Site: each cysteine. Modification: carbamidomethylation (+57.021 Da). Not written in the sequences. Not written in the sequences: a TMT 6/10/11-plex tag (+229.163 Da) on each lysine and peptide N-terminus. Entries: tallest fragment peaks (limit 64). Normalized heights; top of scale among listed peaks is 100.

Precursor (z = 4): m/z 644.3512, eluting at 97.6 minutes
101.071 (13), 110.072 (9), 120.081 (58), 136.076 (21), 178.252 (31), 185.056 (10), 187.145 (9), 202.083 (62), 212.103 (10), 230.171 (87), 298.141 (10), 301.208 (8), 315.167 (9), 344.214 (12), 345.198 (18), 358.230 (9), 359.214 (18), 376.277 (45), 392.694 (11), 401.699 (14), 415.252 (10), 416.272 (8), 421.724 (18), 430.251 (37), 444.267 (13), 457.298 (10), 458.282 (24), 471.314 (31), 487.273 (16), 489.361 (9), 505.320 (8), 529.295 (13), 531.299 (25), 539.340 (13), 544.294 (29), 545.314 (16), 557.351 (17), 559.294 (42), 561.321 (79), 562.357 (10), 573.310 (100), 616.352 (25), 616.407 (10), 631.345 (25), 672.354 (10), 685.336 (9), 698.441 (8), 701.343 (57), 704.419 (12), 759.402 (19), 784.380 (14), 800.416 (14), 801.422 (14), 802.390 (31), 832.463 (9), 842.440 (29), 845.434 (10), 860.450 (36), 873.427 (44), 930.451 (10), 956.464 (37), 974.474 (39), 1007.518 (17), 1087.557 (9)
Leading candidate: IDVFQEGDYTKEEWK
Est. probability: 90%
Mods: only the fixed ones
Elemental formula: C110[13C]12H183N22[15N]3O35
Precursor mass error: +5.2 ppm
Explained intensity: 20%
Bond coverage: 5 of 14
From protein: Aspartate-semialdehyde dehydrogenase (asd, B8FQZ0)
Species: Desulfitobacterium hafniense
Residues whose order the peaks leave open: I1-D2, Q5-E13
Fragment annotation:
101.071 13 immonium Q
110.072 9 ?
120.081 58 immonium F
136.076 21 immonium Y
178.252 31 ?
185.056 10 ?
187.145 9 ?
202.083 62 ?
212.103 10 ?
230.171 87 cleaved tag
298.141 10 ?
301.208 8 ?
315.167 9 ?
344.214 12 ?
345.198 18 ?
358.230 9 ?
359.214 18 ?
376.277 45 y1
392.694 11 ?
401.699 14 ?
415.252 10 ?
416.272 8 ?
421.724 18 ?
430.251 37 ?
444.267 13 ?
457.298 10 ?
458.282 24 b2
471.314 31 ?
487.273 16 ?
489.361 9 ?
505.320 8 ?
529.295 13 ?
531.299 25 ?
539.340 13 b3-H2O
544.294 29 ?
545.314 16 ?
557.351 17 b3
559.294 42 ?
561.321 79 ?
562.357 10 y2
573.310 100 ?
616.352 25 ?
616.407 10 ?
631.345 25 ?
672.354 10 ?
685.336 9 ?
698.441 8 ?
701.343 57 ?
704.419 12 b4
759.402 19 ?
784.380 14 ?
800.416 14 ?
801.422 14 ?
802.390 31 ?
832.463 9 ?
842.440 29 ?
845.434 10 ?
860.450 36 ?
873.427 44 ?
930.451 10 ?
956.464 37 ?
974.474 39 ?
1007.518 17 ?
1087.557 9 ?

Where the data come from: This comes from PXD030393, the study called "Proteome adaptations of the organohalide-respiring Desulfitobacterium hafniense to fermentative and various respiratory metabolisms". Organism(s): Desulfitobacterium hafniense DCB-2. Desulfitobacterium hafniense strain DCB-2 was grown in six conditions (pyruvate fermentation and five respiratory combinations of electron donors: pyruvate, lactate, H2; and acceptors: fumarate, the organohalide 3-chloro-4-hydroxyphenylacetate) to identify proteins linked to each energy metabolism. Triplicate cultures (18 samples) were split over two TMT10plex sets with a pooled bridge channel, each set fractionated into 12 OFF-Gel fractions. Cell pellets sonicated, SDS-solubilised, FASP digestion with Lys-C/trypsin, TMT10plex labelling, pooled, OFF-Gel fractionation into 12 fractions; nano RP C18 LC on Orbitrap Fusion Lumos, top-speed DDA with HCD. Protein digestion was performed with trypsin. The fragmentation method was HCD, and the measurements were made on Orbitrap Fusion Lumos.